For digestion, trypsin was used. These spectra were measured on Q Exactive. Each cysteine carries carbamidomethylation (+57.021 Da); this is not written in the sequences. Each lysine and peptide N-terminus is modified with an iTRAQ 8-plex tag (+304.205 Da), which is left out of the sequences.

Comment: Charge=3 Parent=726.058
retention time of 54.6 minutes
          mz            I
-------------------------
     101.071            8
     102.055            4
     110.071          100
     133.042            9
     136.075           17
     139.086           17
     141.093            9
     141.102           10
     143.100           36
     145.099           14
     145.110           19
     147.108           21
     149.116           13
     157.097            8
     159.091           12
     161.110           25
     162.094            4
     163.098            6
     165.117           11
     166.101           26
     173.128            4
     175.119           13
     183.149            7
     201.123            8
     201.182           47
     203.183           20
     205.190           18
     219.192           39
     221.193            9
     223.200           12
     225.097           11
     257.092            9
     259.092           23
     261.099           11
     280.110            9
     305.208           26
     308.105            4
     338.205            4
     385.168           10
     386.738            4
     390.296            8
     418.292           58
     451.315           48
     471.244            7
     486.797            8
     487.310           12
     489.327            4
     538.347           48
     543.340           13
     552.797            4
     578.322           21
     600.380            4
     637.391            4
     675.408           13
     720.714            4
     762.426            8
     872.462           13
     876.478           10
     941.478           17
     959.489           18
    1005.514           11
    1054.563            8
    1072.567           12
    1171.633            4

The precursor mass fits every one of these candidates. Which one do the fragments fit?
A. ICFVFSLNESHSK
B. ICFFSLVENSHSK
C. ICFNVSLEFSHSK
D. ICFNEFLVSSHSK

Choose B, ICFFSLVENSHSK.

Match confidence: 0.99
Ions assigned: immonium E at 102.055; immonium H at 110.071; immonium C(cam) at 133.042; int SL-CO at 173.128; int SL at 201.123; int SH at 225.097; int CF-CO at 280.110; tag ion at 305.208; int CF at 308.105; y3++ at 338.205; a1 at 390.296; b1 at 418.292; y1 at 451.315; y2 at 538.347; y7++ at 552.797; b2 at 578.322; y3 at 675.408; y4 at 762.426; b4 at 872.462; y5 at 876.478; b5-H2O at 941.478; b5 at 959.489; y6 at 1005.514; b6-H2O at 1054.563; b6 at 1072.567; b7 at 1171.633